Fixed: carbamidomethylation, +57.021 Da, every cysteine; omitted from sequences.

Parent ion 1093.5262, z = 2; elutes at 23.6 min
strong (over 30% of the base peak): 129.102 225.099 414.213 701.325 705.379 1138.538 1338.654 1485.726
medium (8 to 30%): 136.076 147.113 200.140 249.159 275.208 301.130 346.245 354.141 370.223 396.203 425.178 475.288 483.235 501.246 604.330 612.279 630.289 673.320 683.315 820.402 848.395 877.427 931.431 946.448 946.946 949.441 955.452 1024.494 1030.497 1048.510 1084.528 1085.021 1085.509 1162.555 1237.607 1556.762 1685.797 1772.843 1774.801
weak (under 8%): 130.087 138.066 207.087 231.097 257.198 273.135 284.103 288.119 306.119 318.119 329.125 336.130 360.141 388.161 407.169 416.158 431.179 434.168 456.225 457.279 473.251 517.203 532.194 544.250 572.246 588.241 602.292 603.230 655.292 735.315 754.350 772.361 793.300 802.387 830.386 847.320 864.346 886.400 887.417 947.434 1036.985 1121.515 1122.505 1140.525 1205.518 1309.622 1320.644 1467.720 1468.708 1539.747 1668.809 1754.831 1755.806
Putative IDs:
1) LYHSEAFTVNFGDTEEAKK 99%
Molecular formula: C98H144N24O33 | Theoretical neutral mass: 2185.0328 Da | Error: +2.3 ppm | Bonds covered: 18 of 18 | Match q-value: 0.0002 | From protein: Alpha-1-antitrypsin (SERPINA1, P01009) | Protein positions: 161-179 | Precursor neutral mass: 2185.038 Da | Residues whose order the peaks leave open: none
Peak identities:
* 129.102 = y1-H2O+
* 130.087 = y1-NH3+
* 136.076 = imm. Y
* 147.113 = y1+
* 200.140 = internal AK
* 207.087 = internal HS-H2O
* 225.099 = internal HS
* 231.097 = internal TE
* 249.159 = a2+
* 257.198 = y2-H2O+
* 273.135 = internal YH-CO
* 275.208 = y2+
* 288.119 = internal SEA
* 301.130 = internal YH
* 336.130 = internal HSE-H2O
* 346.245 = y3+
* 354.141 = internal HSE
* 360.141 = internal TEE
* 388.161 = internal YHS
* 396.203 = b3-H2O+
* 414.213 = b3+
* 425.178 = internal HSEA
* 431.179 = internal TEEA
* 434.168 = internal NFGD
* 457.279 = y4-H2O+
* 473.251 = a4+
* 475.288 = y4+
* 483.235 = b4-H2O+
* 501.246 = b4+
* 517.203 = internal YHSE
* 602.292 = a5+
* 604.330 = y5+
* 612.279 = b5-H2O+
* 630.289 = b5+
* 683.315 = b6-H2O+
* 701.325 = b6+
* 705.379 = y6+
* 802.387 = y7-H2O+
* 820.402 = y7+
* 830.386 = b7-H2O+
* 848.395 = b7+
* 877.427 = y8+
* 931.431 = b8-H2O+
* 946.448 = y17-H2O++
* 946.946 = y17-NH3++
* 949.441 = b8+
* 955.452 = y17++
* 1024.494 = y9+
* 1030.497 = b9-H2O+
* 1036.985 = y18++
* 1048.510 = b9+
* 1084.528 = precursor-H2O++
* 1085.021 = precursor-NH3++
* 1121.515 = y10-NH3+
* 1138.538 = y10+
* 1162.555 = b10+
* 1237.607 = y11+
* 1309.622 = b11+
* 1320.644 = y12-H2O+
* 1338.654 = y12+
* 1467.720 = y13-H2O+
* 1468.708 = y13-NH3+
* 1485.726 = y13+
* 1539.747 = y14-NH3+
* 1556.762 = y14+
* 1685.797 = y15+
* 1754.831 = y16-H2O+
* 1755.806 = y16-NH3+
* 1772.843 = y16+

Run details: The sample material stems from Homo sapiens. Recorded for this sample: material: serum; clinical group: HLA-conferred type 1 diabetes risk; time: time of delivery. The peptides result from digestion with trypsin. Acquired on Q Exactive HF with HCD.